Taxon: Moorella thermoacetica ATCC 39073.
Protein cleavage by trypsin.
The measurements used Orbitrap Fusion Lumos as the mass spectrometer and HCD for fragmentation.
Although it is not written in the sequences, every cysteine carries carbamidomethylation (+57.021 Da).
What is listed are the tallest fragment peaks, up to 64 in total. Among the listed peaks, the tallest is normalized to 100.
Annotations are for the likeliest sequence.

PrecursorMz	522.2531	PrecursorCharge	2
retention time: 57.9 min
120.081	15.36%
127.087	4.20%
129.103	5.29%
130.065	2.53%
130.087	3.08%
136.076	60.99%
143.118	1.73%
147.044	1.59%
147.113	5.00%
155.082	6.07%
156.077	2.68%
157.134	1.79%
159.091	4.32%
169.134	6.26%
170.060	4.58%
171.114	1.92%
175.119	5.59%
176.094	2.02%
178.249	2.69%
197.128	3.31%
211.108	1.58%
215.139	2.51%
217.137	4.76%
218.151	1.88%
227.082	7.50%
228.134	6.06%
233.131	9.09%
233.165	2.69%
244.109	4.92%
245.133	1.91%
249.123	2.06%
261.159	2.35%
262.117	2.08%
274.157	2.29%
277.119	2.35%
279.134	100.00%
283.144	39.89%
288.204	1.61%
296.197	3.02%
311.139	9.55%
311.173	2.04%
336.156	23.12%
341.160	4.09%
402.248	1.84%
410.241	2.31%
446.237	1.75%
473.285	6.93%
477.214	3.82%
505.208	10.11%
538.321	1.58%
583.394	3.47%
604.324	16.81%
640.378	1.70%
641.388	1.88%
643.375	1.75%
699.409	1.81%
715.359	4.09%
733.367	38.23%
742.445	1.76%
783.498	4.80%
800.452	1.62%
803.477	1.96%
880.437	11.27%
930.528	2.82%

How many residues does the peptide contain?
8 residues long.

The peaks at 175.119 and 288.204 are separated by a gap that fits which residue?
The interval measures 113.085 and matches leucine or isoleucine (L/I), residue mass 113.084.

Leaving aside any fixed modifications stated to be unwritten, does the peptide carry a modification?
The answer is no.

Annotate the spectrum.
y1	175.119
y2	288.204
y3	402.248
y4	473.285
y5	604.324
y6	733.367
y7	880.437
b2	311.139
y6-H2O	715.359
a2	283.144
internal-NI	228.134
internal-FE-CO	249.123
internal-FE	277.119
Imm-F	120.081
Imm-Y	136.076

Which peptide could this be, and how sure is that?
YFEMANIR (very strong)

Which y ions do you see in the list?
y1, y2, y3, y4, y5, y6 and y7.

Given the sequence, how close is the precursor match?
By calculation the m/z is 522.2526, which means an error of +1.0 ppm.

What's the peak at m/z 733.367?
The signal at m/z 733.367 is annotated y6: the last 6 residues (EMANIR), charge 1+.

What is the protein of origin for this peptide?
4Fe-4S ferredoxin, iron-sulfur binding protein (Moth_1194, Q2RJ81), residues 1014 to 1021; it is shared, with other genes numbering 3.